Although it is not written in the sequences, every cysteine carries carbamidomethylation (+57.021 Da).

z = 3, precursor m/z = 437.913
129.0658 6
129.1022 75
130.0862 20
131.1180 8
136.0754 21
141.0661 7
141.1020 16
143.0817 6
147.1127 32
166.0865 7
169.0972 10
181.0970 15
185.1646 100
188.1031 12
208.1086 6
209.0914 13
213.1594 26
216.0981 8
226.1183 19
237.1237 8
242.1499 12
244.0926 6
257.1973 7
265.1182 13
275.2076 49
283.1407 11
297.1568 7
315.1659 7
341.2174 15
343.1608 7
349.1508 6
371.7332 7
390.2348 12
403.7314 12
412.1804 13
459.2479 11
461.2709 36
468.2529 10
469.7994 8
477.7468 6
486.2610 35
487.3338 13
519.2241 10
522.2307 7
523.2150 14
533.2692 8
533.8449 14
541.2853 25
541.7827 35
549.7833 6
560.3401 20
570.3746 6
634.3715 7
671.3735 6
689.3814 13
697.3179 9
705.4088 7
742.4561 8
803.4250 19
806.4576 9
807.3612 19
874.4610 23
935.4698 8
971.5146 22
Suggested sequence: VIQPANEVADKK (confidence 99%)
PTMs: none | Molecular formula: C57H98N16O19 | Calculated mass: 1310.7194 Da | Explained intensity: 68% | Cleavages seen: 10 of 11 | Source protein: RE1-silencing transcription factor-like isoform X4 (LOC113493546, A0A7E5VGK3) | Residues: 615-626 | Species: Trichoplusia ni | Neutral mass: 1310.717 Da | Order taken from the database: V1-I2
Labelled peaks: y(1)-H2O+ = 129.1022, y(1)-NH3+ = 130.0862, internal PA-CO = 141.1020, y(1)+ = 147.1127, internal PA = 169.0972, a(2)+ = 185.1646, b(2)+ = 213.1594, internal NE-CO = 216.0981, internal QP = 226.1183, internal IQ = 242.1499, internal NE = 244.0926, y(2)-H2O+ = 257.1973, y(2)+ = 275.2076, internal PAN = 283.1407, internal QPA = 297.1568, internal ADK = 315.1659, b(3)+ = 341.2174, internal NEV = 343.1608, y(3)+ = 390.2348, internal PANE = 412.1804, y(4)+ = 461.2709, y(9)-NH3++ = 477.7468, y(9)++ = 486.2610, y(10)-H2O++ = 541.2853, y(10)-NH3++ = 541.7827, y(5)+ = 560.3401, y(6)-H2O+ = 671.3735, y(6)+ = 689.3814, y(7)+ = 803.4250, y(8)+ = 874.4610, y(9)+ = 971.5146

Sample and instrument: The sample material stems from Trichoplusia ni. Sample conditions: strain: High Five cells; material: purified recombinant human UBR4/KCMF1/CALM1 complex with copurified insect proteins; extract: HisTrap affinity and size-exclusion purification. Enzymatic digestion was performed using trypsin. Acquired on Orbitrap Exploris 480 with HCD.